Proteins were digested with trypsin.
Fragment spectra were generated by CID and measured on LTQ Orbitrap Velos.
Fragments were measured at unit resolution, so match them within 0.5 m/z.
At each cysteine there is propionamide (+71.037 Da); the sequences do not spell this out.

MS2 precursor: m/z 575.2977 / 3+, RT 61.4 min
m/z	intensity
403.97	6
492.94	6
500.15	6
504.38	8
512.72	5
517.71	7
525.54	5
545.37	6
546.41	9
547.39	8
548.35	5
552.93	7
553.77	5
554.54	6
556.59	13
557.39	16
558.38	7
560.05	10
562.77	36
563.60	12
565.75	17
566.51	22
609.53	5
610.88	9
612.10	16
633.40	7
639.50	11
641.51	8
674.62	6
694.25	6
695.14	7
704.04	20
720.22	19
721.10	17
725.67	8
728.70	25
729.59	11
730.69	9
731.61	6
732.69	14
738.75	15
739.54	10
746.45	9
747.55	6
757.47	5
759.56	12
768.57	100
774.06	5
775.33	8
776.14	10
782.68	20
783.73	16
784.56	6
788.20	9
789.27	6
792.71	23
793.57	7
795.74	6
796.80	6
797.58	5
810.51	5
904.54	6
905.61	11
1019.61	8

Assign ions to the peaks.
y4 504.38, y5 633.40, y6 746.45, y11 2+ 639.50, y12 2+ 704.04, y13 2+ 768.57, y14 3+ 556.59, b10 2+ 546.41, b11 2+ 610.88, b5-H2O 500.15

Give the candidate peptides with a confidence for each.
{"GMEEAHPILLEPIM[Oxidation]K": 0.95}

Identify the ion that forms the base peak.
What appears at m/z 768.57 is y13 2+, namely the last 13 residues (EEAHPILLEPIMK), charge 2+.

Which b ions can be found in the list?
b10 and b11.

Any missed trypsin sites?
None present.

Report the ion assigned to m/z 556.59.
The peak at m/z 556.59 is the ion y14 3+, which here means the last 14 residues (MEEAHPILLEPIMK), charge 3+.